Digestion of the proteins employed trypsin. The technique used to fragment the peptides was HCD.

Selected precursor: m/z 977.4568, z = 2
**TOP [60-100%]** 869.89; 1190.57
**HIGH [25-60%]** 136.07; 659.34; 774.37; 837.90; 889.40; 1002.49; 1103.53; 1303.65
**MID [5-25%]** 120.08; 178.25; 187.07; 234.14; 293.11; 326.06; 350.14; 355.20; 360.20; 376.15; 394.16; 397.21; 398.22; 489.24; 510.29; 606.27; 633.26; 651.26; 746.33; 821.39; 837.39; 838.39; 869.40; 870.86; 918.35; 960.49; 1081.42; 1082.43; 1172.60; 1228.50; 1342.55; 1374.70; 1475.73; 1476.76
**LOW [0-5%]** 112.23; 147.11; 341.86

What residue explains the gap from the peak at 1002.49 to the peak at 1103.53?
Gap 101.04: threonine (T), residue mass 101.05.

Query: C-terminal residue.
Arginine, written R.

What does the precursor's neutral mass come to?
1952.899 Da, the result of (m/z minus 1.00728) times 2.

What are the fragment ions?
[(360.20, "y3"), (489.24, "y4"), (659.34, "y6"), (774.37, "y7"), (889.40, "y8"), (1002.49, "y9"), (1103.53, "y10"), (1190.57, "y11"), (1303.65, "y12"), (1374.70, "y13"), (1475.73, "y14"), (187.07, "b2"), (350.14, "b3"), (651.26, "b6"), (633.26, "b6-18"), (746.33, "b7-18"), (293.11, "int. EY"), (376.15, "int. YET-18"), (394.16, "int. YET"), (136.07, "imm(Y)")]

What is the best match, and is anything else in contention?
GEYETAISTLN(+0.98)DAVEQGR (prob. 0.99)